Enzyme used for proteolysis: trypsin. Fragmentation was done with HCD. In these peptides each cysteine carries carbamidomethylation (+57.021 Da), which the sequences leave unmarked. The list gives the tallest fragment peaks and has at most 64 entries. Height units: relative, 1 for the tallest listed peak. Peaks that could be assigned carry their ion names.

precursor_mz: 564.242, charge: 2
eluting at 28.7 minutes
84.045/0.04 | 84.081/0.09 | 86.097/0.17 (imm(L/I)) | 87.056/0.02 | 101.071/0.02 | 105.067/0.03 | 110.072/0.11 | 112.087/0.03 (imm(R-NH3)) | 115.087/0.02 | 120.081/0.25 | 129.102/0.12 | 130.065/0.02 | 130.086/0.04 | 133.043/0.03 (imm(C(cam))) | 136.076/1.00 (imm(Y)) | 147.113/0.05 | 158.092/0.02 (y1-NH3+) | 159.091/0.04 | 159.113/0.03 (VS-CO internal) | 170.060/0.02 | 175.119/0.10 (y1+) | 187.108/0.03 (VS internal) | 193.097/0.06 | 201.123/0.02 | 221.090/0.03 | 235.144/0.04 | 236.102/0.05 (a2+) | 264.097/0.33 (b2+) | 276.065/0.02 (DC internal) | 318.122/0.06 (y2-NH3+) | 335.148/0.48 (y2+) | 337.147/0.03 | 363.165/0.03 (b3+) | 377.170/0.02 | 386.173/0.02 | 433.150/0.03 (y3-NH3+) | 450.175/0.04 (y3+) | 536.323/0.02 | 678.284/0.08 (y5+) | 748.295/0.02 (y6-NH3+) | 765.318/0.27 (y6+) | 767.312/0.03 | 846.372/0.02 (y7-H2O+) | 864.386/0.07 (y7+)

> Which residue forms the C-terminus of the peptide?
Arginine, i.e. R.

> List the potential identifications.
  [Carbamyl]-GYVSDIDCR (firm, 99%)

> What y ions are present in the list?
y1, y2, y3, y5, y6 and y7.

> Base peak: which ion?
m/z 136.076 corresponds to imm(Y), i.e. the immonium ion of tyrosine.